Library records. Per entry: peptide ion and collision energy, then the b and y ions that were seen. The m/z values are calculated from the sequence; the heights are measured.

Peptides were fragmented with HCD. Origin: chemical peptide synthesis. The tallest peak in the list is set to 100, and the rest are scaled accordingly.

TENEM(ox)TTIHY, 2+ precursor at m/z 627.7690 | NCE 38
182.081 <4> <y1>
231.098 <34> <b2>
319.140 <100> <y2>
345.140 <6> <b3>
432.224 <12> <y3>
474.183 <3> <b4>
533.272 <10> <y4>
634.320 <14> <y5>
781.355 <7> <y6>
910.398 <3> <y7>
1024.440 <4> <y8>

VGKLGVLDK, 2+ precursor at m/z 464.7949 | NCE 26
147.113 <28> <y1>
157.097 <9> <b2>
262.140 <25> <y2>
285.192 <18> <b3>
375.224 <17> <y3>
386.750 <55> <y7 2+>
391.742 <2> <b8 2+>
398.276 <34> <b4>
415.261 <100> <y8 2+>
455.298 <6> <b5>
474.292 <6> <y4>
531.314 <74> <y5>
554.366 <13> <b6>
644.398 <96> <y6>
667.450 <12> <b7>
772.493 <16> <y7>
782.477 <21> <b8>
829.514 <61> <y8>

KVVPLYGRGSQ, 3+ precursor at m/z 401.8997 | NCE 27
147.076 <22> <y1>
228.171 <2> <b2>
327.239 <51> <b3>
334.162 <21> <y6 2+>
424.292 <60> <b4>
439.230 <3> <y8 2+>
447.231 <14> <y4>
504.252 <91> <y5>
537.376 <50> <b5>
667.316 <100> <y6>
780.400 <4> <y7>

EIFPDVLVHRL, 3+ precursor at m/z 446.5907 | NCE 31
213.135 <5> <y3 2+>
243.134 <13> <b2>
262.669 <5> <y4 2+>
288.203 <12> <y2>
319.211 <10> <y5 2+>
368.745 <11> <y6 2+>
425.262 <59> <y3>
426.259 <23> <y7 2+>
474.785 <100> <y8 2+>
524.330 <96> <y4>
548.319 <14> <y9 2+>
637.414 <82> <y5>
736.483 <49> <y6>
851.510 <65> <y7>
948.562 <9> <y8>

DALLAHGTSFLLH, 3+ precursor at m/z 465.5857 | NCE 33
156.077 <100> <y1>
187.071 <28> <b2>
191.626 <1> <y3 2+>
265.160 <1> <y4 2+>
269.161 <20> <y2>
300.155 <7> <b3>
308.676 <1> <y5 2+>
382.245 <5> <y3>
413.239 <1> <b4>
456.240 <41> <y8 2+>
491.759 <19> <y9 2+>
507.256 <1> <b10 2+>
529.313 <2> <y4>
548.301 <19> <y10 2+>
604.843 <12> <y11 2+>
616.345 <3> <y5>
620.340 <1> <b12 2+>
640.362 <1> <y12 2+>
678.357 <1> <b7>
717.393 <3> <y6>
774.414 <14> <y7>
911.473 <3> <y8>
982.510 <2> <y9>

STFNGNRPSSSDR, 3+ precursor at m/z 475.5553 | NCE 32
175.119 <20> <y1>
189.087 <12> <b2>
290.146 <2> <y2>
324.651 <1> <y6 2+>
336.155 <1> <b3>
377.178 <1> <y3>
402.702 <2> <y7 2+>
450.198 <1> <b4>
459.723 <3> <y8 2+>
464.210 <3> <y4>
488.234 <36> <y9 2+>
507.220 <1> <b5>
524.744 <1> <b10 2+>
545.255 <82> <y10 2+>
551.242 <6> <y5>
618.789 <100> <y11 2+>
648.295 <15> <y6>
669.313 <5> <y12 2+>

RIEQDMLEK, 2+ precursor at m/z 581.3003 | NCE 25
147.113 <57> <y1>
270.192 <1> <b2>
276.155 <46> <y2>
321.664 <4> <b5 2+>
387.184 <4> <b6 2+>
389.239 <14> <y3>
399.235 <9> <b3>
443.726 <5> <b7 2+>
508.247 <1> <b8 2+>
520.280 <54> <y4>
527.294 <5> <b4>
635.307 <1> <y5>
642.321 <100> <b5>
763.365 <6> <y6>
773.361 <60> <b6>
886.445 <81> <b7>
892.408 <3> <y7>
1005.492 <3> <y8>
1015.488 <86> <b8>

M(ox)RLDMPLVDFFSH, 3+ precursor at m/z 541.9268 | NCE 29
156.077 <44> <y1>
243.109 <24> <y2>
332.151 <7> <b5 2+>
380.678 <27> <b6 2+>
390.177 <11> <y3>
437.220 <3> <b7 2+>
481.243 <15> <y8 2+>
532.255 <29> <b4>
537.246 <19> <y4>
652.273 <47> <y5>
663.295 <100> <b5>
751.341 <41> <y6>
864.425 <14> <y7>
873.432 <40> <b7>
961.478 <6> <y8>